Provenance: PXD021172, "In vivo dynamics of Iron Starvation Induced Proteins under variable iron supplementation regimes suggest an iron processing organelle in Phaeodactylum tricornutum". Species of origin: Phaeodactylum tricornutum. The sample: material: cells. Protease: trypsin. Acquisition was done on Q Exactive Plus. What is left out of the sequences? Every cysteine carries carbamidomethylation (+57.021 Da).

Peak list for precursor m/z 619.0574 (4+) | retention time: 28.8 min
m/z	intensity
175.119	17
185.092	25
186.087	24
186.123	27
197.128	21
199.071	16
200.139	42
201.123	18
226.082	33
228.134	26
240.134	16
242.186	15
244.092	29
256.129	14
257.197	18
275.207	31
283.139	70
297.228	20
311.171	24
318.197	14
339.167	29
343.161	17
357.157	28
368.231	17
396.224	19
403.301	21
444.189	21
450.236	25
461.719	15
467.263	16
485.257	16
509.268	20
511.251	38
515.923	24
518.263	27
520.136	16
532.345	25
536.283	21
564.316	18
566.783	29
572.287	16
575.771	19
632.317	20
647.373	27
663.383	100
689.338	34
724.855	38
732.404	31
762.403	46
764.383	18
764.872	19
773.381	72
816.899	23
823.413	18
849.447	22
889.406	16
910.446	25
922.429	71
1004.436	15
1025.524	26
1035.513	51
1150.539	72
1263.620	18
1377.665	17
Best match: ENLKPVCSPANLDLCDDEKKK
Assignment confidence: 99%
Competing matches: n/a
Mods: only the fixed ones
Theoretical neutral mass: 2472.1989 Da
Explained intensity: 78%
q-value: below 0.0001
Protein match: Thioredoxin domain-containing protein (PTTT1_LOCUS926, A0A8J9T430)
Protein's organism: Phaeodactylum tricornutum
Measured neutral mass: 2472.200 Da
Residues whose order the peaks leave open: E1-N2, L3-C7
Assigned peaks: 185.09 -> int. SP, 186.09 -> int. AN, 197.13 -> int. PV, 200.14 -> int. NL-28, 226.08 -> b2-18, 228.13 -> int. NL, 242.19 -> int. LK, 244.09 -> b2, 256.13 -> int. SPA, 257.20 -> y2-18, 275.21 -> y2, 283.14 -> int. PAN, 339.17 -> b3-18, 343.16 -> int. NLD, 357.16 -> int. PVC, 396.22 -> int. PANL, 403.30 -> y3, 444.19 -> int. PVCS, 461.72 -> y7(2+), 467.26 -> b4-18, 485.26 -> int. KPVC, 511.25 -> int. PANLD, 515.92 -> y13(3+), 518.26 -> y8(2+), 520.14 -> int. CDDE, 532.35 -> y4, 564.32 -> b5-18, 575.77 -> y9(2+), 632.32 -> y10(2+), 647.37 -> y5, 663.38 -> b6-18, 689.34 -> y11(2+), 724.86 -> y12(2+), 762.40 -> y6, 764.38 -> y13-18(2+), 764.87 -> y13-17(2+), 773.38 -> y13(2+), 816.90 -> y14(2+), 823.41 -> b7-18, 910.45 -> b8-18, 922.43 -> y7, 1035.51 -> y8, 1150.54 -> y9, 1263.62 -> y10, 1377.67 -> y11